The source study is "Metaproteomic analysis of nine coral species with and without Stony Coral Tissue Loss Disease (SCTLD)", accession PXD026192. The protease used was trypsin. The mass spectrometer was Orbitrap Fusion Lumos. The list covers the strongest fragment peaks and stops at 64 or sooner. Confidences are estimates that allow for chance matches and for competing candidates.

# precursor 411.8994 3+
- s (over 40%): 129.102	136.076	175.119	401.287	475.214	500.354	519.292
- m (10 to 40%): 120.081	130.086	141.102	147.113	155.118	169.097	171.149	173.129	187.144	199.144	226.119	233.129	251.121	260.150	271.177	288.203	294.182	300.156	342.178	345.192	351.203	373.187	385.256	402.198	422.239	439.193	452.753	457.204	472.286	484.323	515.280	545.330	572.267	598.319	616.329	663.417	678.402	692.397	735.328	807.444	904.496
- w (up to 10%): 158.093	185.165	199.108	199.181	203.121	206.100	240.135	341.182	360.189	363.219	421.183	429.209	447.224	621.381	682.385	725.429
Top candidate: KEGSITVPAGFK
Probability: 99%
PTMs: none | Explained intensity: 29% | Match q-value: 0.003 | Precursor neutral mass: 1232.676 Da | Termini: one end was not made by the enzyme | Order taken from the database: K1-S4
Ions assigned:
120.08	imm. F
129.10	y1-H2O
130.09	y1-NH3
147.11	y1
226.12	int(PAG)
240.14	b2-H2O
260.15	y5^2
294.18	y2
300.16	b6-NH3^2
351.20	y3
373.19	int(PAGF)
402.20	b4
422.24	y4
515.28	b5
519.29	y5
598.32	b6-H2O
616.33	b6